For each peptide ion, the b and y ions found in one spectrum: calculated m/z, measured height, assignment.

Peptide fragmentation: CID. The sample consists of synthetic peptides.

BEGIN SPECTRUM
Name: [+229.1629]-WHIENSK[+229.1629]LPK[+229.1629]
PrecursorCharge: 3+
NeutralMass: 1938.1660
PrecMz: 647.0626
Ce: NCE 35
#m/z	RelativeIntensity	Annotation
416.250	0.25	b1
473.328	0.75	y2
553.308	0.25	b2
572.876	0.50	y6²⁺
677.388	0.25	b7²⁺
693.940	0.50	y8²⁺
733.930	0.50	b8²⁺
762.469	1.00	y9²⁺
END SPECTRUM

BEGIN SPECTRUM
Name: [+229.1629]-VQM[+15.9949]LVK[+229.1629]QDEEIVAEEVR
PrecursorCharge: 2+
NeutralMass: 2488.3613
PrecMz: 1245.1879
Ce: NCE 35
#m/z	RelativeIntensity	Annotation
603.310	0.12	y5
815.462	0.25	y7
894.503	0.12	b11²⁺
944.505	0.25	y8
979.555	0.12	b13²⁺
1017.043	0.25	y15²⁺
1073.547	1.00	y9
1081.072	0.50	y16²⁺
1158.132	0.25	b16²⁺
1173.743	0.25	b6
1188.574	0.38	y10
1316.633	0.12	y11
1416.828	0.50	b8
1673.891	0.25	y12
1674.914	0.25	b10
1887.066	0.12	b12
END SPECTRUM

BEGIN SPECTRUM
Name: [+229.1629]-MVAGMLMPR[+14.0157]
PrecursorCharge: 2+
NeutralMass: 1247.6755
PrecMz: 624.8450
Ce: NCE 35
#m/z	RelativeIntensity	Annotation
189.135	0.09	y1
286.187	0.11	y2
331.180	0.03	y5²⁺
359.691	0.03	y6²⁺
361.211	0.51	b1
395.209	0.02	y7²⁺
417.228	0.11	y3
444.743	0.06	y8²⁺
460.279	0.51	b2
530.312	0.14	y4
531.316	0.27	b3
588.338	0.31	b4
661.352	0.09	y5
718.374	0.38	y6
719.378	0.59	b5
789.411	0.71	y7
832.462	0.77	b6
888.479	0.75	y8
963.503	1.00	b7
1060.556	0.10	b8
END SPECTRUM

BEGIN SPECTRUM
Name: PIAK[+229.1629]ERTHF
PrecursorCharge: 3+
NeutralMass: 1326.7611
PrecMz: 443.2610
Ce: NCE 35
#m/z	RelativeIntensity	Annotation
166.086	0.04	y1
211.144	0.04	b2
320.223	0.07	b4²⁺
345.172	0.02	y5²⁺
384.744	0.02	b5²⁺
404.193	0.04	y3
462.795	0.07	b6²⁺
513.319	0.04	b7²⁺
523.801	0.11	y6²⁺
559.319	1.00	y7²⁺
560.294	0.15	y4
581.848	0.67	b8²⁺
615.861	0.26	y8²⁺
END SPECTRUM

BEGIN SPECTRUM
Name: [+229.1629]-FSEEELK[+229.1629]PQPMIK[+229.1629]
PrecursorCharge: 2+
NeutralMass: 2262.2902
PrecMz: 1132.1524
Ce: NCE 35
#m/z	RelativeIntensity	Annotation
376.276	0.14	y1
377.239	0.04	b1
464.271	0.01	b2
489.360	0.10	y2
593.313	0.06	b3
620.400	0.02	y3
650.415	0.02	y7²⁺
661.374	0.04	b7²⁺
706.957	0.05	y8²⁺
709.900	0.02	b8²⁺
717.453	0.54	y4
722.356	0.09	b4
771.478	0.04	y9²⁺
773.930	0.10	b9²⁺
822.456	0.03	b10²⁺
835.999	0.05	y10²⁺
845.512	0.03	y5
851.398	0.20	b5
887.976	0.16	b11²⁺
900.521	0.03	y11²⁺
942.564	1.00	y6
944.037	0.36	y12²⁺
944.518	0.21	b12²⁺
964.482	0.19	b6
1299.822	0.15	y7
1321.740	0.91	b7
1412.906	0.08	y8
1418.793	0.01	b8
1541.949	0.04	y9
1546.852	0.20	b9
1670.992	0.03	y10
1774.945	0.03	b11
1800.034	0.01	y11
1887.066	0.03	y12
1888.029	0.12	b12
END SPECTRUM

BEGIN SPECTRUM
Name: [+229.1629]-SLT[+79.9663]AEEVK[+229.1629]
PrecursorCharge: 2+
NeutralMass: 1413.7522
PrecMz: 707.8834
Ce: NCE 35
#m/z	RelativeIntensity	Annotation
317.202	0.08	b1
376.276	0.26	y1
402.737	0.03	y5²⁺
430.286	0.11	b2
475.344	0.25	y2
604.387	0.24	y3
611.300	0.04	b3
682.337	0.03	b4
733.429	0.18	y4
804.466	1.00	y5
811.380	0.12	b5
940.423	0.12	b6
985.480	0.02	y6
1039.491	0.12	b7
1098.565	0.01	y7
END SPECTRUM

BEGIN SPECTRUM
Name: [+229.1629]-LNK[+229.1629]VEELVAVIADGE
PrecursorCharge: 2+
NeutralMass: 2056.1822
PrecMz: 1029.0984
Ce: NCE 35
#m/z	RelativeIntensity	Annotation
391.146	0.02	y4
504.230	0.02	y5
642.900	0.21	b7²⁺
692.434	0.26	b8²⁺
727.953	1.00	b9²⁺
777.487	0.98	b10²⁺
834.029	0.42	b11²⁺
869.548	0.21	b12²⁺
913.624	0.02	b4
927.061	0.52	b13²⁺
955.572	0.06	b14²⁺
1042.666	0.02	b5
1171.709	0.02	b6
1284.793	0.04	b7
1383.861	0.08	b8
1454.898	0.05	b9
1553.967	0.07	b10
1667.051	0.02	b11
END SPECTRUM

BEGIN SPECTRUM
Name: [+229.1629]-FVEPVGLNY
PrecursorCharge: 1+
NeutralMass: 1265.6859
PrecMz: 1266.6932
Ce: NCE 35
#m/z	RelativeIntensity	Annotation
377.239	0.07	b1
476.307	0.18	b2
605.350	0.87	b3
662.351	0.15	y6
702.402	0.11	b4
791.393	0.03	y7
801.471	0.45	b5
858.492	0.37	b6
971.576	0.51	b7
1085.619	1.00	b8
END SPECTRUM

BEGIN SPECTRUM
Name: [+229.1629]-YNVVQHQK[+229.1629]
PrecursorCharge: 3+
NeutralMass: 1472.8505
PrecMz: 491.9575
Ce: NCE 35
#m/z	RelativeIntensity	Annotation
321.200	0.47	y3²⁺
376.276	1.00	y1
385.230	0.03	y4²⁺
393.234	0.03	b1
434.764	0.06	y5²⁺
484.298	0.10	y6²⁺
485.769	0.11	b6²⁺
504.334	0.59	y2
507.276	0.11	b2
541.319	0.06	y7²⁺
549.798	0.44	b7²⁺
606.345	0.52	b3
641.393	0.49	y3
705.413	0.41	b4
769.452	0.10	y4
833.472	0.50	b5
970.531	0.02	b6
END SPECTRUM

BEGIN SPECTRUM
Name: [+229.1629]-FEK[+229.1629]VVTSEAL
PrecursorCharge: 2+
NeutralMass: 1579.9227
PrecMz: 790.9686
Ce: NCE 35
#m/z	RelativeIntensity	Annotation
377.239	0.02	b1
506.281	0.05	b2
531.342	0.24	b5²⁺
581.865	0.19	b6²⁺
625.381	0.14	b7²⁺
689.903	1.00	b8²⁺
725.421	0.65	b9²⁺
863.539	0.02	b3
962.608	0.03	b4
1061.676	0.06	b5
1075.656	0.04	y8
1162.724	0.02	b6
1204.699	0.03	y9
END SPECTRUM

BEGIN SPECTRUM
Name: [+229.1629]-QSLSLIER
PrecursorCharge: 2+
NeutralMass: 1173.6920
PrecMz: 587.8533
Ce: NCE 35
#m/z	RelativeIntensity	Annotation
175.119	0.26	y1
304.162	0.04	y2
358.229	0.37	b1
365.727	0.03	y6²⁺
417.246	0.09	y3
445.261	0.18	b2
530.330	0.11	y4
558.345	0.24	b3
617.362	0.21	y5
645.377	0.34	b4
730.446	0.23	y6
758.461	0.89	b5
817.478	0.76	y7
871.545	0.75	b6
1000.588	1.00	b7
END SPECTRUM

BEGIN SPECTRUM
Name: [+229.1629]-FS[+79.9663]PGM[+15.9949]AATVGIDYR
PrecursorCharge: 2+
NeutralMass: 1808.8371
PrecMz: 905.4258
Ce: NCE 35
#m/z	RelativeIntensity	Annotation
338.182	0.79	y2
377.239	0.17	b1
447.738	0.19	y8²⁺
453.209	0.06	y3
483.256	0.01	y9²⁺
544.237	0.27	b2
556.774	0.02	y10²⁺
566.293	0.02	y4
585.285	0.02	y11²⁺
623.315	0.21	y5
633.811	0.06	y12²⁺
641.290	0.02	b3
698.311	0.08	b4
717.310	0.25	y13²⁺
722.383	0.11	y6
823.431	0.22	y7
845.347	0.21	b5
894.468	0.05	y8
916.384	0.07	b6
965.505	0.17	y9
987.421	0.11	b7
1088.469	0.03	b8
1112.541	0.06	y10
1169.562	0.16	y11
1187.537	0.06	b9
1244.558	0.04	b10
1266.615	1.00	y12
1357.642	0.08	b11
1433.613	0.09	y13
1472.669	0.49	b12
1635.733	0.06	b13
END SPECTRUM

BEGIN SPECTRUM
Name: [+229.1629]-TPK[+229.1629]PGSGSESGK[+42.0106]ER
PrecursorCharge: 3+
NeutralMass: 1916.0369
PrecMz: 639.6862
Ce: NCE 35
#m/z	RelativeIntensity	Annotation
304.162	0.02	y2
331.218	0.29	b1
393.268	0.21	b3²⁺
428.271	0.01	b2
441.794	0.01	b4²⁺
446.212	0.01	y8²⁺
470.305	0.05	b5²⁺
474.267	0.02	y3
513.821	0.11	b6²⁺
531.289	0.05	y4
542.332	0.05	b7²⁺
566.765	0.13	y11²⁺
585.848	0.07	b8²⁺
618.321	0.41	y5
650.369	0.16	b9²⁺
693.885	0.09	b10²⁺
722.396	0.10	b11²⁺
745.394	0.07	y12²⁺
747.363	0.05	y6
785.529	0.14	b3
793.920	1.00	y13²⁺
807.449	0.30	b12²⁺
834.395	0.05	y7
871.970	0.46	b13²⁺
882.581	0.26	b4
891.417	0.09	y8
978.449	0.05	y9
1026.635	0.01	b6
1035.470	0.04	y10
1132.523	0.41	y11
END SPECTRUM